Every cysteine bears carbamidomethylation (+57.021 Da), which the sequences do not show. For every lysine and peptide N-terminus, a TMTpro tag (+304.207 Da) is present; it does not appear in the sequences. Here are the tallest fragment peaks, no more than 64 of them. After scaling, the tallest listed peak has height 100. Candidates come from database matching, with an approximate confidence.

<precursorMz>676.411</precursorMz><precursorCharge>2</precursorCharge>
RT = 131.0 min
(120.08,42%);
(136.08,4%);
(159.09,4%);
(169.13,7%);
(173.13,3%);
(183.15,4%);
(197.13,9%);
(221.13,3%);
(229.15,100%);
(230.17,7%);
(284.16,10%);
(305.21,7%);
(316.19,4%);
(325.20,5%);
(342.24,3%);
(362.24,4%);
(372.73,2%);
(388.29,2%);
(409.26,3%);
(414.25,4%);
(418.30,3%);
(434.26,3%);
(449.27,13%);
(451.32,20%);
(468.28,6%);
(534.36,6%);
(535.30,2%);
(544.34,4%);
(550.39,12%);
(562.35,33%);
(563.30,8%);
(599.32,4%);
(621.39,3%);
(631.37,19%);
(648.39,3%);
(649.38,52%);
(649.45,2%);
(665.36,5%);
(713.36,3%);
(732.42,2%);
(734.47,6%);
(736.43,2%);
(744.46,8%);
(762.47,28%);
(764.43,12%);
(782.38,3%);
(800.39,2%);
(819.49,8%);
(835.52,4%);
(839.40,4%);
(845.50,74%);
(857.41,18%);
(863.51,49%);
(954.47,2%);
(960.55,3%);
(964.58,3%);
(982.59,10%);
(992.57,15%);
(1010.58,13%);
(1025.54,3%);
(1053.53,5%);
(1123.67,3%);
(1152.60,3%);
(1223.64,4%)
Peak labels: 229.15 = y(2), 342.24 = y(3), 362.24 = b(1), 449.27 = b(2), 562.35 = b(3), 649.38 = b(4), 762.47 = b(5), 863.51 = b(6), 1010.58 = b(7), 1123.67 = b(8), 544.34 = b(3)-18, 631.37 = b(4)-18, 744.46 = b(5)-18, 845.50 = b(6)-18, 992.57 = b(7)-18, 534.36 = a(3), 621.39 = a(4), 734.47 = a(5), 835.52 = a(6), 982.59 = a(7), 120.08 = immonium F, 305.21 = whole tag
Peptide call: GSLSLTFLPL
How sure: very strong, 99%
Modified residues: only the fixed ones | Share of listed intensity explained: 70% | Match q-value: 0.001 | Protein's organism: Mus musculus

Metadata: Source species: Mus musculus. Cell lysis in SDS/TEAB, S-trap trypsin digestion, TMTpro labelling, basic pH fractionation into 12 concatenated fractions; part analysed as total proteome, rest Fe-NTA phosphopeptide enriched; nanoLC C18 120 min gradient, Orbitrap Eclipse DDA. The sample: material: chondrocytes; extract: total protein (unenriched); fraction: 08. The proteins had been digested by trypsin.